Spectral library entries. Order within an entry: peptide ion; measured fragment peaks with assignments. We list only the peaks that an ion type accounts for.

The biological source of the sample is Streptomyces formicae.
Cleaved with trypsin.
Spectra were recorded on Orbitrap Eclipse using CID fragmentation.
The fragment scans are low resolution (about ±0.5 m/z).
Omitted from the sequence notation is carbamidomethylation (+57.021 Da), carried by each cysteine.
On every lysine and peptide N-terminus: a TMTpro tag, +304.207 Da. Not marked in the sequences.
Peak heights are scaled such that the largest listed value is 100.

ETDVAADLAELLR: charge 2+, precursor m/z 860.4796
434.29 : 27% "b1"
451.23 : 20% "y8++"
632.33 : 8% "b3-H2O"
650.38 : 80% "b3"
651.39 : 7% "b3 M+1"
714.47 : 100% "y6"
715.40 : 7% "y6 M+1"
749.43 : 26% "b4"
829.39 : 25% "y7"
851.39 : 22% "p-H2O++"
891.48 : 16% "b6"
900.61 : 7% "y8"
971.56 : 20% "y9"
1006.49 : 95% "b7"
1007.33 : 9% "b7 M+1"
1070.61 : 75% "y10"
1167.59 : 6% "y11-H2O"
1185.69 : 15% "y11"
1190.60 : 11% "b9"
1286.69 : 52% "y12"
1287.69 : 8% "y12 M+1"
1319.61 : 22% "b10"
1432.77 : 8% "b11"
1545.82 : 8% "b12"
Match confidence: near certain, 99%

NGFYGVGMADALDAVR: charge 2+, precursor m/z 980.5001
345.23 : 35% "y3"
419.24 : 14% "b1"
460.27 : 5% "y4"
476.27 : 12% "b2"
595.38 : 12% "a3"
623.36 : 28% "b3"
644.39 : 97% "y6"
758.36 : 8% "a4"
759.39 : 11% "y7"
769.46 : 3% "b4-NH3"
786.37 : 33% "b4"
787.30 : 4% "b4 M+1"
830.40 : 15% "y8"
843.47 : 22% "b5"
844.42 : 3% "b5 M+1"
914.53 : 13% "a6"
925.43 : 4% "b6-NH3"
942.42 : 48% "b6"
961.38 : 7% "y9"
999.47 : 12% "b7"
1018.48 : 48% "y10"
1019.45 : 9% "y10 M+1"
1102.58 : 4% "a8"
1117.59 : 12% "y11"
1130.53 : 22% "b8"
1174.55 : 53% "y12"
1175.55 : 13% "y12 M+1"
1201.57 : 12% "b9"
1202.64 : 3% "b9 M+1"
1299.57 : 11% "b10-NH3"
1316.62 : 100% "b10"
1317.61 : 21% "b10 M+1"
1337.60 : 47% "y13"
1338.65 : 11% "y13 M+1"
1387.64 : 11% "b11"
1484.69 : 9% "y14"
1500.76 : 10% "b12"
1541.74 : 32% "y15"
1542.73 : 10% "y15 M+1"
1598.69 : 9% "b13-NH3"
1615.71 : 63% "b13"
1616.76 : 12% "b13 M+1"
1686.67 : 5% "b14"
1785.79 : 19% "b15"
1786.77 : 8% "b15 M+1"
Match confidence: near certain, 99%